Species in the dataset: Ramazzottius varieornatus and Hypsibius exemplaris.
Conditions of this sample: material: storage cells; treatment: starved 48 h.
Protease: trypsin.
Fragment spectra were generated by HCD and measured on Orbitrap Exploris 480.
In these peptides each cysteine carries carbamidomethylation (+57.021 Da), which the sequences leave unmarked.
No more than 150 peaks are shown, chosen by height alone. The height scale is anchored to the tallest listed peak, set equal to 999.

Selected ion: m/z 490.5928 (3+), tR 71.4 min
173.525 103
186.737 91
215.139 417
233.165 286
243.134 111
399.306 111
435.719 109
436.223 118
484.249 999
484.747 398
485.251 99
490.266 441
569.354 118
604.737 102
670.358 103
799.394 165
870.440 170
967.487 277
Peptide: ELFIPAEHLDSAK - 90%
PTMs: none
Molecular formula: C67H104N16O21
Backbone bonds with an ion: 5 of 12
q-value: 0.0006
Protein match: Bifunctional 3'-phosphoadenosine 5'-phosphosulfate synthase (BV898_07620, A0A1W0WTB0)
Organism: Hypsibius exemplaris
Residues whose order the peaks leave open: E1-L2, F3-I4, H8-K13
Fragment ions:
mz,ion
670.358,y6
799.394,y7
870.440,y8
435.719,y8(2+)
967.487,y9
484.249,y9(2+)
243.134,b2
215.139,a2
436.223,y8(2+) M+1
484.747,y9(2+) M+1
485.251,y9(2+) M+2